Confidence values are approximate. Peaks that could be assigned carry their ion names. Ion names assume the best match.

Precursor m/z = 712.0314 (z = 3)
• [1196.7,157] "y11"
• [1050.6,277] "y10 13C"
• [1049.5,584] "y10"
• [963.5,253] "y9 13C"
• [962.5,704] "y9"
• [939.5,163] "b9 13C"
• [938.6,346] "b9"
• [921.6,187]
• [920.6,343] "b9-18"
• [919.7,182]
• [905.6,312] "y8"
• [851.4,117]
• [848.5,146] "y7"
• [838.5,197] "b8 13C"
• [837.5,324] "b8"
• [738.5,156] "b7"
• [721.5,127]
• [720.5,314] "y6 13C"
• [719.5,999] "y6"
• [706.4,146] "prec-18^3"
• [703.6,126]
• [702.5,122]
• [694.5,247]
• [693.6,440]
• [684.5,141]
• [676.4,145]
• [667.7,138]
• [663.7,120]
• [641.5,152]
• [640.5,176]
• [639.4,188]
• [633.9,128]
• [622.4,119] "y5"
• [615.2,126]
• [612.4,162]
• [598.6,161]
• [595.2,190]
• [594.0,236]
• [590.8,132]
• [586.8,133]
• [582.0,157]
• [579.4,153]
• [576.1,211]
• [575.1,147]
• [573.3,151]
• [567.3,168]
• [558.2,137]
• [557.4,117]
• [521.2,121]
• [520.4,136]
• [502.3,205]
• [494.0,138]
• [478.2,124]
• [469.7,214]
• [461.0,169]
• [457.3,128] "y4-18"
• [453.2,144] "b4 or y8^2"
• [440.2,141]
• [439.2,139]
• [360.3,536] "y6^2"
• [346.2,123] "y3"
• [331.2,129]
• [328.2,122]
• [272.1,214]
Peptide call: KNPLLDGVTFSGGEPFEQAK (very high, 99%)
Formula: C96H148N24O31; Calculated mass: 2133.0742 Da; Mass error: -0.9 ppm; Explained intensity: 48%; Bonds covered: 10 of 19; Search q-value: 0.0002; From protein: Anaerobic ribonucleoside-triphosphate reductase-activating protein (Ccel_0703, B8I7S5); Taxon: Ruminiclostridium cellulolyticum; Observed mass: 2133.072 Da

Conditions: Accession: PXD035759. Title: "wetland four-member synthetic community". Recorded for this sample: organism: Ruminiclostridium cellulolyticum + Desulfovibrio vulgaris + Methanospirillum hungatei + Methanosaeta concilii; strain: H10 + Hildenborough + JF-1 + GP6; material: cells (quad-culture cell pellet); medium: modified VM medium with 10 g/L cellulose. Enzymatic digestion was performed using trypsin. Measured on LTQ Orbitrap Elite (HCD). Expect fragment mass errors of up to 0.5 m/z.